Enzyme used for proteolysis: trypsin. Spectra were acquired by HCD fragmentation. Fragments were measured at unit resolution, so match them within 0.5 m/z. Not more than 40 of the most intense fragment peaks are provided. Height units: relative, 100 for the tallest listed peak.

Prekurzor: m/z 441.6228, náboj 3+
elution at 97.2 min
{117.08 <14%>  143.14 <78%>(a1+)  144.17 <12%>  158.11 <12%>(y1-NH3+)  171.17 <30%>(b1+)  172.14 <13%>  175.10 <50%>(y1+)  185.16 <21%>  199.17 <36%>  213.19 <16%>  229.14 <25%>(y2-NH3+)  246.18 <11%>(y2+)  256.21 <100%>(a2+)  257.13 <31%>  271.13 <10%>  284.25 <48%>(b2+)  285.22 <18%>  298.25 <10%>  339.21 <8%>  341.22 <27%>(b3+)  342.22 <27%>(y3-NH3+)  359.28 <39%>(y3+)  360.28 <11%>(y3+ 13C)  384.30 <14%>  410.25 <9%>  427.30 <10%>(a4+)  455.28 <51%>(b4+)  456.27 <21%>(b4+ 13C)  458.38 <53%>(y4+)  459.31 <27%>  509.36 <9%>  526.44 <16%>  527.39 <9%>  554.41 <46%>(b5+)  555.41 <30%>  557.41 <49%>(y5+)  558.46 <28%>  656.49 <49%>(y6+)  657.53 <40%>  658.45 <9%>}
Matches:
#1 [Carbamidomethyl]-LLGNVLVVVLAR (75%)
#2 another sequence or form (25%)
Neutral mass: 1321.847 Da